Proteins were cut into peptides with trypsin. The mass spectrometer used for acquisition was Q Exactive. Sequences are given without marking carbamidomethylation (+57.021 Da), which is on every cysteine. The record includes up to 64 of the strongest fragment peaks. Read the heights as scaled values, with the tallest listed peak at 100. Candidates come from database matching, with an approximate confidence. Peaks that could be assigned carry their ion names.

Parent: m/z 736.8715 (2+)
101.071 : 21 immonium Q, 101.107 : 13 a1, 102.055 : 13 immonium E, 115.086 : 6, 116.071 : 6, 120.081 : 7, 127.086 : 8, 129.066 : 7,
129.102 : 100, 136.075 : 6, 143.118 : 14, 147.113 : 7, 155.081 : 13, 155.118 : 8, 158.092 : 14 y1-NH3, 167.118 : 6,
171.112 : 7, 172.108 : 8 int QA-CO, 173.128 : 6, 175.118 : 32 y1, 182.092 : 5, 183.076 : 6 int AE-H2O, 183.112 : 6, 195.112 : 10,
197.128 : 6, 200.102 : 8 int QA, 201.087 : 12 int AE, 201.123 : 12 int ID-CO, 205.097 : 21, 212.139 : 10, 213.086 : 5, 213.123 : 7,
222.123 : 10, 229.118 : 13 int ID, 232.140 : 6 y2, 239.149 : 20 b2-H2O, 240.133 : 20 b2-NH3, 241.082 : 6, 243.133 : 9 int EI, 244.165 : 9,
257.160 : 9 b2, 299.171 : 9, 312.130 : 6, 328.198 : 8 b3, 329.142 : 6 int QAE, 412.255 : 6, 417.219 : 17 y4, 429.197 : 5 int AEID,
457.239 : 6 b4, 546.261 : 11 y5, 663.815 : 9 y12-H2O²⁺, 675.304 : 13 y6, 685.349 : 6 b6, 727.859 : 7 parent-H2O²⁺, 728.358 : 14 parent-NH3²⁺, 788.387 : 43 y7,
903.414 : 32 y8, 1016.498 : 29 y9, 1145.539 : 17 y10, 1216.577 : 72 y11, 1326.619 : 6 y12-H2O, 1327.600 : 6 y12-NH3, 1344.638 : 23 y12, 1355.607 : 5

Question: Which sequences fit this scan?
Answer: KQAEIDLEEANGR (prob. 0.99)

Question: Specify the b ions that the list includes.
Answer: b2, b3, b4 and b6.